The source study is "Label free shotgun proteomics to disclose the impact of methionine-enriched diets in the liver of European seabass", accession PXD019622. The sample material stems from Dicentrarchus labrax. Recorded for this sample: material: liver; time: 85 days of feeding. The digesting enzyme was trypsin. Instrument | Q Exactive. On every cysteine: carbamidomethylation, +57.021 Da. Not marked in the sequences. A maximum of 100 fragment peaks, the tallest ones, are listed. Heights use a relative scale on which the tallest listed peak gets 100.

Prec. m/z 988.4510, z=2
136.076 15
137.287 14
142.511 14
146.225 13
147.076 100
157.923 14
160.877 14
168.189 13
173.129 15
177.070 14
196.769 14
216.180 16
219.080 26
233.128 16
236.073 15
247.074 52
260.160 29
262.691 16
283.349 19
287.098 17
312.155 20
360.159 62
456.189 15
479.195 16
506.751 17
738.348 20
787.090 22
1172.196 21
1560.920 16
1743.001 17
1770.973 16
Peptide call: DMLLSGSSFNWPYMSIQ
ID confidence: 0.90
Close rivals: nothing close
Theoretical neutral mass: 1974.8856 Da; Error: +0.9 ppm; Backbone bonds with an ion: 5 of 16
Explained peaks:
y(1): 147.076
y(2): 260.160
y(6): 738.348
b(2): 247.074
b(3): 360.159
a(2): 219.080
PYMS internal: 479.195
immonium Y: 136.076